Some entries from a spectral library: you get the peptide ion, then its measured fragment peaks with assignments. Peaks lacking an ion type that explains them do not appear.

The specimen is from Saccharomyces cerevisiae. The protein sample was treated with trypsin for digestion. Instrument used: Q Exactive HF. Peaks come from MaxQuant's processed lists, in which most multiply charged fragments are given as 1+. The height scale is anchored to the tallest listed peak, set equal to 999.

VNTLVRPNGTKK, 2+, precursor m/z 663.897
129.102 999 y(1)-H2O
130.087 162 y(1)-NH3
147.113 324 y(1)
186.124 88 a(2)
197.093 99 b(2)-NH3
214.119 342 b(2)
216.099 57 internal NT
230.150 37 internal TK
257.197 30 y(2)-H2O
275.208 142 y(2)
297.157 119 b(3)-H2O
315.166 271 b(3)
410.240 52 b(4)-H2O
428.250 61 b(4)
498.265 40 internal PNGTK
614.366 67 y(11)++
644.370 77 y(6)
654.889 51 precursor-H2O++
683.422 131 b(6)
800.473 129 y(7)
866.524 95 a(8)
894.519 28 b(8)
951.543 33 b(9)
1012.625 111 y(9)
1024.595 95 a(10)
1034.569 76 b(10)-H2O
1052.584 193 b(10)
1096.654 28 y(10)-NH3
1113.670 174 y(10)
1180.678 278 b(11)
1227.706 45 y(11)
1326.786 774 precursor
Confidence in the match: 0.99